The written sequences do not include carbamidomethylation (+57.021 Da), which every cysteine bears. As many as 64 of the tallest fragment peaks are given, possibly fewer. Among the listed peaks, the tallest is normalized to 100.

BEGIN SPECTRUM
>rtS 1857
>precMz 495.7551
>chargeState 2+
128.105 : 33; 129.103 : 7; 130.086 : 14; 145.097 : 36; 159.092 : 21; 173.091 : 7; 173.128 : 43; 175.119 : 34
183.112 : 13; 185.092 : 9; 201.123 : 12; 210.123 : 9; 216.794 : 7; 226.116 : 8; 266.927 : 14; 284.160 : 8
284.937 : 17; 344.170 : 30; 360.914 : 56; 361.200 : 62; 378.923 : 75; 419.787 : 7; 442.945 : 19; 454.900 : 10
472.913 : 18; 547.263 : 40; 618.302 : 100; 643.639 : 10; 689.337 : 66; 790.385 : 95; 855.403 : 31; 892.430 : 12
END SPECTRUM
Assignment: VTTAAGEWR
Match confidence: almost certain
Explained intensity: 61%
Bonds covered: 6 of 8
Order not shown by the fragments: V1-T2, G6-E7
Marked peaks: internal-TA-CO (145.097); imm. W (159.092); internal-TA (173.091); a2 (173.128); y1 (175.119); b2-H2O (183.112); b2 (201.123); b3-H2O (284.160); y2-NH3 (344.170); y2 (361.200); y4 (547.263); y5 (618.302); y6 (689.337); y7 (790.385)

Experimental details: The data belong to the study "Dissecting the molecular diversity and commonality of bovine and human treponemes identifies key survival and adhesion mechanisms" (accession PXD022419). Digestion of the proteins employed trypsin. Source instrument: Q Exactive.